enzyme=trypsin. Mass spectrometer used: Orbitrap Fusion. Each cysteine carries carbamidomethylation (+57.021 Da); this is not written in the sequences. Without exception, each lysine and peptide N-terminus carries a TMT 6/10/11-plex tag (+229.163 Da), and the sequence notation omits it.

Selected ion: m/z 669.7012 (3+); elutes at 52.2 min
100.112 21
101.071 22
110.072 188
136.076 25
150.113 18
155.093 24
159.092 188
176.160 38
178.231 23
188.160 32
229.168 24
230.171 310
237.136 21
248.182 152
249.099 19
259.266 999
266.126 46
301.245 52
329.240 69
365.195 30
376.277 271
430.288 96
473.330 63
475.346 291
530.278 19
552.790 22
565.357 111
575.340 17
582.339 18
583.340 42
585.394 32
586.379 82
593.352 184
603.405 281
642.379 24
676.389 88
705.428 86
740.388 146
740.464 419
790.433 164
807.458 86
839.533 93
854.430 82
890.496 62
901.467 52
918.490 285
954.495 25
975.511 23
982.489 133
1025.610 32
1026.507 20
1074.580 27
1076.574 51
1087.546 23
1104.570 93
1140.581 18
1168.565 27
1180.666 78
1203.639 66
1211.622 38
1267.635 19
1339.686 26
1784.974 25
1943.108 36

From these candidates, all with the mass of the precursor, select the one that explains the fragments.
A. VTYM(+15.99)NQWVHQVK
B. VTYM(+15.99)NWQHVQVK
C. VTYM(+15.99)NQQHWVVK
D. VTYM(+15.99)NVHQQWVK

A fits best. Matched b and y ions by option: 14 for A, 10 for B, 9 for C and 7 for D.

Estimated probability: 99%
Annotated peaks: 376.28 y1 +K, 475.35 y2 +V, 603.41 y3 +Q, 740.46 y4 +H, 839.53 y5 +V, 1025.61 y6 +W, 329.24 b1 +V, 430.29 b2 +T, 593.35 b3 +Y, 740.39 b4 +M(+15.99), 854.43 b5 +N, 982.49 b6 +Q, 1168.57 b7 +W, 1267.64 b8 +V, 585.39 y3-H2O, 586.38 y3-NH3, 575.34 b3-H2O, 676.39 b4-CH4SO, 790.43 b5-CH4SO, 918.49 b6-CH4SO, 1104.57 b7-CH4SO, 1203.64 b8-CH4SO, 301.25 a1, 565.36 a3, 954.50 a6, 1140.58 a7, 237.14 int. VH, 266.13 int. HQ, 365.20 int. VHQ, 101.07 imm Q, 110.07 imm H, 136.08 imm Y, 159.09 imm W, 230.17 cleaved tag